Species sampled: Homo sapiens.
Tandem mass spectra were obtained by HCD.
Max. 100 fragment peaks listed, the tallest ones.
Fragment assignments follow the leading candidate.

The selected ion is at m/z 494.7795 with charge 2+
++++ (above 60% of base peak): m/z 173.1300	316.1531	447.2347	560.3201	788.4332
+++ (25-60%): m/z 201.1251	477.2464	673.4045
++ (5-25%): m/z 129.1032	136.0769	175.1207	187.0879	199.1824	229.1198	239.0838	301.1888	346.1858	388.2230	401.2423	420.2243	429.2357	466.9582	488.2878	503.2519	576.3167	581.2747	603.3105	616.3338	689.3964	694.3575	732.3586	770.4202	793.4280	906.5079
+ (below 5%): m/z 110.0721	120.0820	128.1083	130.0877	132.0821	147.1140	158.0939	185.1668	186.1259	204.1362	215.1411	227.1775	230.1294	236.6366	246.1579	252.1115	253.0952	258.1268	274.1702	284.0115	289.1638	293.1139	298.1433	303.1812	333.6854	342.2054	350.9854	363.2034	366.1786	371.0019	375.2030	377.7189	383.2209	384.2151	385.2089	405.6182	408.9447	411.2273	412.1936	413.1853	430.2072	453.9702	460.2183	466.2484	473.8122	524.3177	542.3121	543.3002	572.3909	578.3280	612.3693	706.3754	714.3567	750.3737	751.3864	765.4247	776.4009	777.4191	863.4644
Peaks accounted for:
158.09  y1-NH3
173.13  a2
175.12  y1
199.18  int. LL-CO
201.13  b2
215.14  int. LT
227.18  int. LL
229.12  int. LD
289.16  y2
298.14  b3-H2O
316.15  b3
342.21  int. LDL
346.19  y3
401.24  a4
411.23  b4-H2O
429.24  b4
430.21  y4-NH3
447.23  y4
524.32  b5-H2O
560.32  y5
673.40  y6
770.42  y7-H2O
788.43  y7
Sequence: SLDLLTGNR
Match probability: 99%
Runners-up: none
Mods: none; Chemical formula: C41H73N13O15; Error: +9.6 ppm; Bonds covered: 7 of 8; Protein: Centrosomal protein of 170 kDa protein B (CEP170B, Q9Y4F5); Species: Homo sapiens